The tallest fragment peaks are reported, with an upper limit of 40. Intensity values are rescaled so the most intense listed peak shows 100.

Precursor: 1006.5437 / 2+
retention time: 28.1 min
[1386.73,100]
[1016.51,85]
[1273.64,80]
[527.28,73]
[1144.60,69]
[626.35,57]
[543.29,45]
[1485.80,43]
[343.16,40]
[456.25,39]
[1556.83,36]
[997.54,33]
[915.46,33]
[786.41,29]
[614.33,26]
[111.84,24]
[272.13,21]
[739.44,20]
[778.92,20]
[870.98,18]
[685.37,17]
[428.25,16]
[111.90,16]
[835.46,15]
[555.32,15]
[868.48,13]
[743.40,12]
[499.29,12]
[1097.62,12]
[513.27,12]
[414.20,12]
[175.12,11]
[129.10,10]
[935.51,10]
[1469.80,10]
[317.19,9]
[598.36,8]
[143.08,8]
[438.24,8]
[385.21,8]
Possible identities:
#1 AAEALAVLEKTETAAPEAAR: 99%
Modified residues: none
Elemental formula: C86H146N24O31
Error: +7.1 ppm
Share of listed intensity explained: 92%
Bond coverage: 16 of 19
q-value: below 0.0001
Protein match: Ancillary SecYEG translocon subunit/Cell division coordinator CpoB TPR domain-containing protein (DVU_1952, Q72AP0)
Neutral mass: 2011.073 Da
Order taken from the database: P16-E17
Peak identities:
mz,ion
143.08,b2
175.12,y1
272.13,b3
317.19,y3
343.16,b4
385.21,internal-AEAL
428.25,a5
438.24,b5-H2O
456.25,b5
499.29,a6
527.28,b6
543.29,y5
598.36,a7
614.33,y6
626.35,b7
685.37,y7
739.44,b8
743.40,y14(2+)
778.92,y15(2+)
786.41,y8
835.46,y16(2+)
868.48,b9
870.98,y17(2+)
915.46,y9
935.51,y18(2+)
997.54,precursor-H2O(2+)
1016.51,y10
1097.62,b11
1144.60,y11
1273.64,y12
1386.73,y13
1469.80,b15
1485.80,y14
1556.83,y15

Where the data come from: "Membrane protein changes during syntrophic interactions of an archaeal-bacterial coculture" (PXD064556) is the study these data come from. Species listed for the study: Nitratidesulfovibrio vulgaris str. Hildenborough and Methanococcus maripaludis S2. Recorded for this sample: material: whole cells; medium: CCMA medium, anaerobic, 37 °C; time: stationary phase. Protease: trypsin. Note that the data were acquired on Orbitrap Exploris 480 with HCD fragmentation.